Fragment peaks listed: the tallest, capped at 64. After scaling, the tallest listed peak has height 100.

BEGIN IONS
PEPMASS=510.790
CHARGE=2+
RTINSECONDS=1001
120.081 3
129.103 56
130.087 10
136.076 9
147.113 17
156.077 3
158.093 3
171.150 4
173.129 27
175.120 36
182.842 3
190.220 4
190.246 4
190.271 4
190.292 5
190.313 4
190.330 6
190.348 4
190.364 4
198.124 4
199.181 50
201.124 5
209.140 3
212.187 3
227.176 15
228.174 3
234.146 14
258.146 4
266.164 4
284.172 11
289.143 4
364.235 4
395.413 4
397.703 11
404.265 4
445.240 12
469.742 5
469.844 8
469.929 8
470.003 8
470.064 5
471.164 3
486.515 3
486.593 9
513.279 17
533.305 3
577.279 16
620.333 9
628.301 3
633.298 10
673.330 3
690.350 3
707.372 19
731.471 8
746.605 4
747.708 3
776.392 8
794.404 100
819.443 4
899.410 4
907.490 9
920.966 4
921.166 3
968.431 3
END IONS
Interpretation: LLSSSETKR (prob. 99%)
PTMs: none; Molecular formula: C42H77N13O16; Calculated monoisotopic mass: 1019.5611 Da; Intensity explained: 49%; Cleavages seen: 7 of 8; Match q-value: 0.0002; Species: Homo sapiens
Matched peaks: 794.404 -> y7, 199.181 -> a2, 175.120 -> y1, 173.129 -> int(LS-CO), 707.372 -> y6, 227.176 -> b2, 445.240 -> y8-H2O++, 397.703 -> y7++, 620.333 -> y5, 907.490 -> y8, 776.392 -> y7-H2O, 201.124 -> int(LS), 404.265 -> y3, 533.305 -> y4, 690.350 -> y6-NH3, 158.093 -> y1-NH3

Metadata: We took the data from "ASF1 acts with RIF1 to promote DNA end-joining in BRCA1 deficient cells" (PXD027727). The sample originates from Homo sapiens. Recorded for this sample: strain: HEK293T; material: cells; genotype: SFB tag knock-in at endogenous RIF1 N-terminus; treatment: bait: SFB-RIF1; extract: chromatin fraction, tandem affinity purification. The digesting enzyme was trypsin. Spectra were recorded on Q Exactive HF using HCD fragmentation.